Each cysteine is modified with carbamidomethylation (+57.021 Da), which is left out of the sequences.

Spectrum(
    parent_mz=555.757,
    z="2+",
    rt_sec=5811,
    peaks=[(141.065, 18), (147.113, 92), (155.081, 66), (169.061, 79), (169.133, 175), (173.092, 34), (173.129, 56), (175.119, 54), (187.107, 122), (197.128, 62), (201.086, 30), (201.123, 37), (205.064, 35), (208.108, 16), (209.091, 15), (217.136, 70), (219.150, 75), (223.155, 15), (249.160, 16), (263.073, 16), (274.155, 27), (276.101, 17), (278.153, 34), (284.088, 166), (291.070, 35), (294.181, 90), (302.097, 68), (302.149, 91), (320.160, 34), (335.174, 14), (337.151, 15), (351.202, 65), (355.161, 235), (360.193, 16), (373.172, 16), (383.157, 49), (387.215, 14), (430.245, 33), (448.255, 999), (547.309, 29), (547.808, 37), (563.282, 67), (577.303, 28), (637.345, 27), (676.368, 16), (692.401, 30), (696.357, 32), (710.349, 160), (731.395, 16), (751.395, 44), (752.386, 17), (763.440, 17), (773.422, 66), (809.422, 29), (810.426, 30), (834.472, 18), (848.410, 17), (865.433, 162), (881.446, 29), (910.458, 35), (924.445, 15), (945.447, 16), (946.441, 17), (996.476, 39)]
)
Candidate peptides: {"EGDVFDPGFK": "confident, 99%"}
Formula: C51H71N11O17
Calculated monoisotopic mass: 1109.5029 Da
Bonds covered: 8 of 9
Neutral mass: 1109.499 Da
Marked peaks: {"y1": 147.113, "internal PG": 155.081, "b2-H2O": 169.061, "b3-H2O": 284.088, "y2": 294.181, "b3": 302.097, "internal PGF": 302.149, "y3": 351.202, "b4-H2O": 383.157, "y4-H2O": 430.245, "y4": 448.255, "y5": 563.282, "y6": 710.349, "y7": 809.422, "y8": 924.445}

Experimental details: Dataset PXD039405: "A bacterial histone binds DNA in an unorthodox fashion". Sample details: organism: Bdellovibrio bacteriovorus; material: cells; extract: whole cell extract; method: Q Exactive, HCD, 120 min gradient. Digestion protease: trypsin. Fragmentation by HCD.